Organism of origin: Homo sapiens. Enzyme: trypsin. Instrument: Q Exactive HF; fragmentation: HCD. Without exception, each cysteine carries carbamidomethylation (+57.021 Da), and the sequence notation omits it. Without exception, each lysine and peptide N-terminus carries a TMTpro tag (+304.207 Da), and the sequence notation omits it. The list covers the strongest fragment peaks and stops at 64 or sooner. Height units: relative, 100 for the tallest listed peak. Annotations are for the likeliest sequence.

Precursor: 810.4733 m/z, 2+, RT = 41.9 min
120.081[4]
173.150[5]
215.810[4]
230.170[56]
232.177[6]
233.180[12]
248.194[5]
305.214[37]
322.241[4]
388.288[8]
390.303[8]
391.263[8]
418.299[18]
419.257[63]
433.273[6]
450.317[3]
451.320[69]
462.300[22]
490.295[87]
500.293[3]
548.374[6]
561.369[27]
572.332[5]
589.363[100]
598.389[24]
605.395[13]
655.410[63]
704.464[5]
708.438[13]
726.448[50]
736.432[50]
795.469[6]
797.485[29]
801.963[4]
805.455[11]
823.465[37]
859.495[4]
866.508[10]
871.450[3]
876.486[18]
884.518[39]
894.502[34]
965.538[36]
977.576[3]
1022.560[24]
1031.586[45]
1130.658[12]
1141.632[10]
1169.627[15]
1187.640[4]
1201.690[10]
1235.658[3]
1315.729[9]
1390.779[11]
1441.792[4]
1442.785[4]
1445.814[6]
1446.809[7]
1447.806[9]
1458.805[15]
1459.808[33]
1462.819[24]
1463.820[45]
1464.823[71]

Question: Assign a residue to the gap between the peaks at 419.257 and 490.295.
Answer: The step is 71.038; alanine (A) has residue mass 71.037 and matches it.

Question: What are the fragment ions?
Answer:
mz,ion
589.363,b3
490.295,b2
451.320,y1
419.257,b1
655.410,y3
736.432,b4
726.448,y4
1031.586,y7
884.518,y6
305.214,cleaved tag
823.465,b5
965.538,b7
894.502,b6
797.485,y5
561.369,a3
598.389,y2
1022.560,b8
462.300,a2
876.486,b6-H2O
1169.627,b9
708.438,y4-H2O
1130.658,y8
805.455,b5-H2O
866.508,y6-H2O
1201.690,y9
1141.632,a9
391.263,a1
795.469,a5
572.332,b3-NH3
801.963,p-NH3^2
120.081,F immonium

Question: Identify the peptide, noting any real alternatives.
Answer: NAVFSAAGFK (confidence 0.99)

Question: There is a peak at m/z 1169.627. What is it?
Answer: The ion at m/z 1169.627 is b9, corresponding to the first 9 residues (NAVFSAAGF), charge 1+.

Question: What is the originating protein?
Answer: Aspartate aminotransferase, cytoplasmic (GOT1, P17174), residues 145 to 154.

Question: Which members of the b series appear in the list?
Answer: b1, b2, b3, b4, b5, b6, b7, b8 and b9.